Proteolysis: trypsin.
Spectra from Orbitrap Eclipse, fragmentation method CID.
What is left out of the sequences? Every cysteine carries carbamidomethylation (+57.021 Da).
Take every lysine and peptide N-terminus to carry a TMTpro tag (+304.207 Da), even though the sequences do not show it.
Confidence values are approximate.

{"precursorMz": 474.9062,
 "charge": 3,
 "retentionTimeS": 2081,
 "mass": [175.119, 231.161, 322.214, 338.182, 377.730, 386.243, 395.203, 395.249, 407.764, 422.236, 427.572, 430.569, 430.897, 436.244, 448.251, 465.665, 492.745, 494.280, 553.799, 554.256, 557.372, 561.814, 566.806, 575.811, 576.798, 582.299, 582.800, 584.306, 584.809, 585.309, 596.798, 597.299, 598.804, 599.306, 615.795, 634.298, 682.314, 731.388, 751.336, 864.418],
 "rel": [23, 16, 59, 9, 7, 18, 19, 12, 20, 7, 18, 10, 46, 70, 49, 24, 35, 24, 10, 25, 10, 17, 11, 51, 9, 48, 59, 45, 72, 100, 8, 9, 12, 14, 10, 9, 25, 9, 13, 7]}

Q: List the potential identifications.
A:
#1 RLS(ph)QDTYR, probability 0.99

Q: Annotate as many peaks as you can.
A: {"175.119": "y1", "231.161": "b1^2", "322.214": "b3-H3PO4^2", "338.182": "y2", "386.243": "b4-H3PO4^2", "492.745": "b5^2", "494.280": "b6-H3PO4^2", "554.256": "y4", "557.372": "b2-NH3", "575.811": "b7-H3PO4^2", "615.795": "b7-H2O^2", "682.314": "y5", "751.336": "y6-H3PO4", "864.418": "y7-H3PO4"}

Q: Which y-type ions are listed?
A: y1, y2, y4 and y5.

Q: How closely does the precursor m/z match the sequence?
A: The expected m/z is 474.9069, making the error -1.5 ppm.

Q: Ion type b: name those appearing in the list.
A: b1 and b5.